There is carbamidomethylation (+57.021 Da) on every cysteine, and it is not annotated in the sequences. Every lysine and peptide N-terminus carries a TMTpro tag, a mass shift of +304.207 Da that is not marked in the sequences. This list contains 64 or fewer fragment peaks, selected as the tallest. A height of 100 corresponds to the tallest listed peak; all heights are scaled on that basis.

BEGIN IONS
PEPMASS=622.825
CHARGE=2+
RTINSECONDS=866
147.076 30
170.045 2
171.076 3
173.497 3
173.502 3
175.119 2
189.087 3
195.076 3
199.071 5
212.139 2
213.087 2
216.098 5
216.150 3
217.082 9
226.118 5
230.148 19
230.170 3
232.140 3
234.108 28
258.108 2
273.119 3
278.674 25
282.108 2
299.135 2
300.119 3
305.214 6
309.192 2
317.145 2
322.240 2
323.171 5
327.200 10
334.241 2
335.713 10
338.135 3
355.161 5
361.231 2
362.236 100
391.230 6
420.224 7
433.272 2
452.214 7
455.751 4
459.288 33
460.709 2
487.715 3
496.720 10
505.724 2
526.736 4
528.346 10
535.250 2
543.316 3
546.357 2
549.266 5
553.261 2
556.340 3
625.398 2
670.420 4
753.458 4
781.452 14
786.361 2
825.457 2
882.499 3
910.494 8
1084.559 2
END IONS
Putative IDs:
1) GPPPQETSQ	99%
Mods: only the fixed ones; Bonds covered: 7 of 8; Species: Rattus norvegicus; Order not shown by the fragments: P4-Q5
Peaks accounted for: y1 147.076, TS-H2O internal 171.076, TS internal 189.087, y2-H2O 216.098, y2-NH3 217.082, PQ internal 226.118, y2 234.108, QE internal 258.108, whole tag 305.214, y3-H2O 317.145, PPQ internal 323.171, a1 334.241, PQE internal 355.161, b1 362.236, PPPQ internal 420.224, PPQE internal 452.214, b2 459.288, a3 528.346, PPPQE internal 549.266, PPQET internal 553.261, b3 556.340, a5 753.458, b5 781.452, y7 786.361, a6 882.499, b6 910.494

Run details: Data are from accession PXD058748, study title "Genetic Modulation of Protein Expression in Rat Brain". Source species: Rattus norvegicus. Sample details: material: whole brain. The protein sample was treated with trypsin for digestion. The instrument was Orbitrap Fusion, and the fragmentation method was HCD.